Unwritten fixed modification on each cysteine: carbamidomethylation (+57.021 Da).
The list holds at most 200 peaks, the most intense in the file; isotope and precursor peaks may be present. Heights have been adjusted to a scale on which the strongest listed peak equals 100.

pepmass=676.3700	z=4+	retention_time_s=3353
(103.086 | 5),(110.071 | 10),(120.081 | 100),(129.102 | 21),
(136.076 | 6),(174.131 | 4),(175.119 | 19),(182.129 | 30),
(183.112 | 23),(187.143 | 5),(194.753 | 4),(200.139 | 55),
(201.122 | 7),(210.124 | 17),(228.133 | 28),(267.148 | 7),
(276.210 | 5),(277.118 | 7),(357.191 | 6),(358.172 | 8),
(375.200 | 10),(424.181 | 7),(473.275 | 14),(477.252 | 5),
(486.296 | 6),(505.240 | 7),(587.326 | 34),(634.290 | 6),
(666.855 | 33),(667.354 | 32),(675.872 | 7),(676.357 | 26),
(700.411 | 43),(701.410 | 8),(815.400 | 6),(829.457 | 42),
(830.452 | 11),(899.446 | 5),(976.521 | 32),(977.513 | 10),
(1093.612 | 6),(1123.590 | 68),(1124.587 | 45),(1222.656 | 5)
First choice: ALAVSDLNRAGQRQVFFELNGQLR, good, 90%
Modified residues: none | Chemical formula: C118H192N38O35 | Monoisotopic mass: 2701.4412 Da | Matched intensity: 67% | Bonds covered: 7 of 23 | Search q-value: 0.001 | Source protein: Pyruvate carboxylase, mitochondrial (PC, P11498) | Residues whose order the peaks leave open: A1-Q14, N20-L23
Matched peaks: imm. F = 120.081, y1+ = 175.119, internal-LN-CO = 200.139, internal-LN = 228.133, internal-FE = 277.118, internal-QVF = 375.200, y5+ = 587.326, y11-H2O++ = 666.855, y11-H2O++ isotope = 667.354, y6+ = 700.411, y6+ isotope = 701.410, y7+ = 829.457, y8+ = 976.521, y9+ = 1123.590, y9+ isotope = 1124.587, y10+ = 1222.656

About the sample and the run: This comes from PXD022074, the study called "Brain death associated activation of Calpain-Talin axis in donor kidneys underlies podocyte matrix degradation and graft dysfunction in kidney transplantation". Taxon: Homo sapiens. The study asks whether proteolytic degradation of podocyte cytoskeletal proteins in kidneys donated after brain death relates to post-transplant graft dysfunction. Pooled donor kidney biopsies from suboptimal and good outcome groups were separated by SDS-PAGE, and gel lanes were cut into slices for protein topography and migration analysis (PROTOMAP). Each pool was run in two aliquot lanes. Digestion: trypsin. Data acquired on Q Exactive HF.